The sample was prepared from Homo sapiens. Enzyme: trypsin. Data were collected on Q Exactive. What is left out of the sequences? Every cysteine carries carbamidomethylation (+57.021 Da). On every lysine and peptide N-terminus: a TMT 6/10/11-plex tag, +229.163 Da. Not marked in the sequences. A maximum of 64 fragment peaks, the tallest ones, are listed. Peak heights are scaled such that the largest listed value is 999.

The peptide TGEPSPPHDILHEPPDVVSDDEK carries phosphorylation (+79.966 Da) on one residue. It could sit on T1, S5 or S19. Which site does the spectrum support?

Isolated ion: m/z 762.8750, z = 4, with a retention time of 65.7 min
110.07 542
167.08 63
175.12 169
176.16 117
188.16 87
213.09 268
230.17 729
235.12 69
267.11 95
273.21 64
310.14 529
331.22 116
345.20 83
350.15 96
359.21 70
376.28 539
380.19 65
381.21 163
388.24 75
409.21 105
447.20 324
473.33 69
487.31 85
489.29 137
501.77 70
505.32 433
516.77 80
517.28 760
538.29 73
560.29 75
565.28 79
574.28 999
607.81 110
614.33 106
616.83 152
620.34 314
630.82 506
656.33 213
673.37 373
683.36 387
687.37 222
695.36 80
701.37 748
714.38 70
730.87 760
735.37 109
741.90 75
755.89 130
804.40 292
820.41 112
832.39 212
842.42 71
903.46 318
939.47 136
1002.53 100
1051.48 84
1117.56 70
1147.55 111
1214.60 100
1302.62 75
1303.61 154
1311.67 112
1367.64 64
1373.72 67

On the basis of b9 2+ at 574.28, b10 2+ at 630.82 and b5 at 701.37, the site that fits is S19, not S5. Looking at b3 at 517.28, b9 2+ at 574.28 and b5 at 701.37, the match is with S19, not with T1. So it is S19: TGEPSPPHDILHEPPDVVS[+79.9663]DDEK.

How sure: very likely
Fragment assignments: {"H immonium": 110.07, "int(PD)": 213.09, "intact tag": 230.17, "int(PH)": 235.12, "int(HE)": 267.11, "int(PPD)": 310.14, "b1": 331.22, "int(PHD)": 350.15, "y1": 376.28, "int(LHE)": 380.19, "b2": 388.24, "int(PPDV)": 409.21, "int(PPHD)": 447.20, "y2-H2O": 487.31, "a3": 489.29, "y7-H3PO4 2+": 501.77, "y2": 505.32, "b8 2+": 516.77, "b3": 517.28, "int(PPHDI)": 560.29, "b9-H2O 2+": 565.28, "b9 2+": 574.28, "y9-H3PO4 2+": 607.81, "b4": 614.33, "y3": 620.34, "b10 2+": 630.82, "y10-H3PO4 2+": 656.33, "a5": 673.37, "b11 2+": 687.37, "b5": 701.37, "y4": 735.37, "b12 2+": 755.89, "y5-H3PO4": 804.40, "b13 2+": 820.41, "y6-H3PO4": 903.46, "y7-H3PO4": 1002.53, "y8-H3PO4": 1117.56, "b9": 1147.55, "y9-H3PO4": 1214.60, "y10-H3PO4": 1311.67, "b11": 1373.72}